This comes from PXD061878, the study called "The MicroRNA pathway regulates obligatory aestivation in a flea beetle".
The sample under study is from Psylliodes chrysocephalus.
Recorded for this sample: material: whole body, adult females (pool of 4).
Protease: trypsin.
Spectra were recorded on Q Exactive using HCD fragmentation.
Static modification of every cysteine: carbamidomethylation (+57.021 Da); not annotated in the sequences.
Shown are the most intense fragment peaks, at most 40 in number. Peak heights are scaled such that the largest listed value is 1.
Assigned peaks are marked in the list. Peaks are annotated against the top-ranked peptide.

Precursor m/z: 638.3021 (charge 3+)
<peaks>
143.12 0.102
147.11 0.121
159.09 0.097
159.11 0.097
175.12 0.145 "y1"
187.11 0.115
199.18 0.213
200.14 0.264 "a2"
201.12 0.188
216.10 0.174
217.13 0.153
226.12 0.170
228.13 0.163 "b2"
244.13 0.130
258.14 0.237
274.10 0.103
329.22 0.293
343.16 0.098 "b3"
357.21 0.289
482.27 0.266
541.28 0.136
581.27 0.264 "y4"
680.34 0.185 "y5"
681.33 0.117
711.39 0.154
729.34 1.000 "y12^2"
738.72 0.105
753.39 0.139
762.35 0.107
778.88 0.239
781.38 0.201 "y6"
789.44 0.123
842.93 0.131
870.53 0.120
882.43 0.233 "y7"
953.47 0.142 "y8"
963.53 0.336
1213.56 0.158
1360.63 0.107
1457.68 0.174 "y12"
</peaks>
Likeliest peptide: NLDLFNNEATTVENYR (0.90)
Calculated mass: 1911.8963 Da
Intensity explained: 38%
Backbone bonds with an ion: 9 of 15
Precursor neutral mass: 1911.884 Da
Stretches of unproven order: N1-L2, F5-E8, E13-Y15